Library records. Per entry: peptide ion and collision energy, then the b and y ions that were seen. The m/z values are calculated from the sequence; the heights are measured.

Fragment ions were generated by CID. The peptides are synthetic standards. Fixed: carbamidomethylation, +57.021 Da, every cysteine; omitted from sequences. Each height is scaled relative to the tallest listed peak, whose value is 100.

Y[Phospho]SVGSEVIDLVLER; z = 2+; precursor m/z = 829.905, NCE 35
304.162 11 y(2)
331.069 4 b(2)
417.246 76 y(3)
430.137 4 b(3)
487.159 7 b(4)
516.314 46 y(4)
574.191 2 b(5)
586.830 3 y(10)++
615.340 1 y(11)++
629.398 29 y(5)
664.875 33 y(12)++
703.233 11 b(6)
708.391 3 y(13)++
744.425 100 y(6)
802.302 32 b(7)
857.509 90 y(7)
915.386 29 b(8)
956.578 61 y(8)
1030.413 16 b(9)
1085.620 32 y(9)
1143.497 19 b(10)
1172.652 29 y(10)
1229.674 89 y(11)
1242.565 49 b(11)
1328.742 6 y(12)
1355.649 12 b(12)
1415.774 17 y(13)
1484.692 9 b(13)

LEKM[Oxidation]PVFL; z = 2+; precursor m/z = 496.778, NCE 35
243.134 36 b(2)
259.636 2 b(4)++
279.170 94 y(2)
308.162 4 b(5)++
357.696 13 b(6)++
371.229 6 b(3)
378.239 2 y(3)
431.231 88 b(7)++
440.236 6 y(7)++
475.292 33 y(4)
518.264 19 b(4)
615.317 4 b(5)
622.327 10 y(5)
714.385 100 b(6)
750.422 82 y(6)
861.454 23 b(7)
879.464 10 y(7)

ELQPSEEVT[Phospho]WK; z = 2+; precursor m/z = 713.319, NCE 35
243.134 1 b(2)
333.192 4 y(2)
371.193 15 b(3)
436.184 2 y(6)++
468.245 2 b(4)
479.700 3 y(7)++
514.206 23 y(3)
528.226 17 y(8)++
555.277 1 b(5)
592.255 18 y(9)++
613.275 5 y(4)
648.797 3 y(10)++
684.320 4 b(6)
742.317 7 y(5)
813.362 1 b(7)
871.360 2 y(6)
912.431 2 b(8)
958.392 4 y(7)
1055.444 100 y(8)
1183.503 2 y(9)

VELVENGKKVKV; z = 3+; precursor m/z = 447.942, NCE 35
229.118 22 b(2)
342.202 3 b(3)
386.756 2 y(7)++
441.271 7 b(4)
499.287 5 b(9)++
500.811 20 y(9)++
548.822 3 b(10)++
557.353 100 y(10)++
612.869 9 b(11)++
621.874 18 y(11)++

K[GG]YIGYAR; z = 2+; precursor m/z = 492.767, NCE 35
175.119 3 y(1)
246.156 13 y(2)
371.698 3 y(6)++
405.711 2 b(6)++
406.208 32 b(2)
409.219 8 y(3)
466.241 80 y(4)
519.293 43 b(3)
576.314 4 b(4)
579.325 100 y(5)
739.377 9 b(5)
742.388 16 y(6)
810.414 4 b(6)

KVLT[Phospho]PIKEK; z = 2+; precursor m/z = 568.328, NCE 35
228.171 13 b(2)
259.171 5 y(4)++
261.638 8 b(4)++
276.155 15 y(2)
307.697 5 y(5)++
310.164 5 b(5)++
341.255 26 b(3)
366.706 4 b(6)++
398.204 7 y(6)++
404.250 20 y(3)
430.754 7 b(7)++
454.746 70 y(7)++
495.275 13 b(8)++
504.280 42 y(8)++
517.334 13 y(4)
522.269 40 b(4)
614.387 100 y(5)
619.321 8 b(5)
732.406 13 b(6)
795.401 27 y(6)
860.500 37 b(7)
908.485 33 y(7)
989.543 18 b(8)
1007.554 46 y(8)

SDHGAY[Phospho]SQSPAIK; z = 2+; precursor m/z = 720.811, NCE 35
260.197 2 y(2)
322.192 11 y(6)++
331.234 2 y(3)
340.125 5 b(3)
397.147 4 b(4)
399.626 3 b(7)++
428.287 15 y(4)
468.184 8 b(5)
515.319 7 y(5)
522.742 2 y(9)++
555.698 2 b(10)++
591.217 5 b(11)++
619.782 100 y(11)++
643.377 47 y(6)
647.759 4 b(12)++
677.295 4 y(12)++
730.409 6 y(7)
798.245 95 b(7)
926.304 5 b(8)
973.439 15 y(8)
1013.336 8 b(9)
1044.476 11 y(9)
1101.498 37 y(10)
1110.389 1 b(10)
1181.426 7 b(11)
1294.510 9 b(12)

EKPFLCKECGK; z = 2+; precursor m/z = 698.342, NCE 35
364.165 5 y(3)
391.170 2 y(6)++
493.208 4 y(4)
502.266 2 b(4)
521.246 2 y(8)++
569.773 100 y(9)++
596.778 4 b(9)++
615.350 3 b(5)
621.302 4 y(5)
625.289 9 b(10)++
633.820 23 y(10)++
775.381 2 b(6)
781.333 13 y(6)
894.417 10 y(7)
903.476 2 b(7)
1032.518 2 b(8)
1041.486 4 y(8)
1138.538 49 y(9)
1192.549 1 b(9)
1249.570 2 b(10)

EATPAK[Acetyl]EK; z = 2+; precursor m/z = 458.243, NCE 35
147.113 6 y(1)
201.087 6 b(2)
259.153 2 y(4)++
276.155 22 y(2)
302.135 12 b(3)
307.679 100 y(5)++
320.669 2 b(6)++
358.203 19 y(6)++
385.190 4 b(7)++
393.721 6 y(7)++
399.187 4 b(4)
446.261 42 y(3)
470.225 4 b(5)
517.298 9 y(4)
614.351 79 y(5)
640.330 2 b(6)
715.398 9 y(6)
769.373 5 b(7)
786.436 4 y(7)

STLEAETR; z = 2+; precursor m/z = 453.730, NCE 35
175.119 7 y(1)
189.087 33 b(2)
276.167 18 y(2)
302.171 8 b(3)
303.148 1 y(5)++
359.690 89 y(6)++
405.209 36 y(3)
410.214 5 y(7)++
431.214 42 b(4)
476.246 68 y(4)
502.251 12 b(5)
605.289 83 y(5)
631.293 8 b(6)
718.373 100 y(6)
732.341 4 b(7)